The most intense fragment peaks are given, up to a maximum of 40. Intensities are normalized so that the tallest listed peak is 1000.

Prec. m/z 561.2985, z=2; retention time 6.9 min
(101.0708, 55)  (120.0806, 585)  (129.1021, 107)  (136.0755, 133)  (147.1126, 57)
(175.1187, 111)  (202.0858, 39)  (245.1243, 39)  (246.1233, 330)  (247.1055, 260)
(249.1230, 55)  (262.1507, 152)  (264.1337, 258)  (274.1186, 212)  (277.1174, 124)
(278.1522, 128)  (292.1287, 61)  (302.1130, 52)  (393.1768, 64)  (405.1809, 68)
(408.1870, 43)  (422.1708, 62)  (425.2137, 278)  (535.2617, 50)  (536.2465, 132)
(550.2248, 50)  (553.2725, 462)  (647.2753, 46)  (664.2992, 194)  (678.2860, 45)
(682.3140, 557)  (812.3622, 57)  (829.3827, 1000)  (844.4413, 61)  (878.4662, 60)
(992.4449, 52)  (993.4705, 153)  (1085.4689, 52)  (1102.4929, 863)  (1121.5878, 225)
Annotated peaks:
y1 +K: 147.1126
y2 +M: 278.1522
y3 +D: 393.1768
y8: 878.4662
b8: 844.4413
y1-H2O: 129.1021
parent: 1121.5878
Match: KDTSAILDMK
ID confidence: good
Modified residues: none
Formula: C47H84N12O17S
Calculated monoisotopic mass: 1120.5798 Da
Precursor error: +2.3 ppm
Bonds covered: 4 of 9
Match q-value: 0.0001
Residues the ladder does not order: K1-D2, T3-L7

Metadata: The peptides result from digestion with trypsin. Source instrument: Orbitrap Fusion Lumos.